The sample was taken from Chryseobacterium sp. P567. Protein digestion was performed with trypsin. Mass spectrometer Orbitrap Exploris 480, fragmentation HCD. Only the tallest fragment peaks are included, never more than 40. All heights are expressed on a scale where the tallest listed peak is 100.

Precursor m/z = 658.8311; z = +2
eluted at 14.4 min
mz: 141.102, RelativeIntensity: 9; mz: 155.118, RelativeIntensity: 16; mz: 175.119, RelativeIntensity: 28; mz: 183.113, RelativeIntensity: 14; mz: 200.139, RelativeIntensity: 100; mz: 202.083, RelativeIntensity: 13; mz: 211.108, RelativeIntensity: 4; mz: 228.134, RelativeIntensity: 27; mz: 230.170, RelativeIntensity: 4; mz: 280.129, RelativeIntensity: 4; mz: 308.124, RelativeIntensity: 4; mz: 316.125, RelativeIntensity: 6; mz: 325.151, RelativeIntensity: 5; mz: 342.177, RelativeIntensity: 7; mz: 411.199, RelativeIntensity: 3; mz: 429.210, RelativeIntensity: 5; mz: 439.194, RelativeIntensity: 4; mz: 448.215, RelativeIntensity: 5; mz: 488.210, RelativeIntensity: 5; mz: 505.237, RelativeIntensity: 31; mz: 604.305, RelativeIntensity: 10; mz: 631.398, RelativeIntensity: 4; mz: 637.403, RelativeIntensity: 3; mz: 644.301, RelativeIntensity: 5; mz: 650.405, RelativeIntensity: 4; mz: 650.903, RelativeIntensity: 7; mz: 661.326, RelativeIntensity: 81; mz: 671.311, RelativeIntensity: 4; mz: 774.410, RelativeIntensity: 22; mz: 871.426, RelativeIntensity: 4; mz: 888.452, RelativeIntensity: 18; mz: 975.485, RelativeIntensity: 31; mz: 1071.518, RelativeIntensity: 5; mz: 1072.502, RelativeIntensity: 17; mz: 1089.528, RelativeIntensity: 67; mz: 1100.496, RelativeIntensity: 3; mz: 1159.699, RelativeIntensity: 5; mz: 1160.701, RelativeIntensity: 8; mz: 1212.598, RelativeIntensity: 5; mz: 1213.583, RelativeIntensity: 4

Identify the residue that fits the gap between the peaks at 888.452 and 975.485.
The gap equals 87.033 and corresponds to serine (S), which has a residue mass of 87.032.

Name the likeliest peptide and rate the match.
  NINSNVGIGGTDR | 0.99

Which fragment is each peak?
175.119 = y1+ | 200.139 = a2+ | 202.083 = NS internal | 211.108 = b2-NH3+ | 228.134 = b2+ | 316.125 = NSN internal | 325.151 = b3-NH3+ | 342.177 = b3+ | 411.199 = b4-H2O+ | 429.210 = b4+ | 448.215 = y4+ | 488.210 = y5-NH3+ | 505.237 = y5+ | 774.410 = y8+ | 871.426 = y9-NH3+ | 888.452 = y9+ | 975.485 = y10+ | 1071.518 = y11-H2O+ | 1072.502 = y11-NH3+ | 1089.528 = y11+

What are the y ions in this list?
y1, y4, y5, y8, y9, y10 and y11.

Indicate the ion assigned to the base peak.
The signal at m/z 200.139 corresponds to a2+, namely the first 2 residues (NI), charge 1+, minus CO.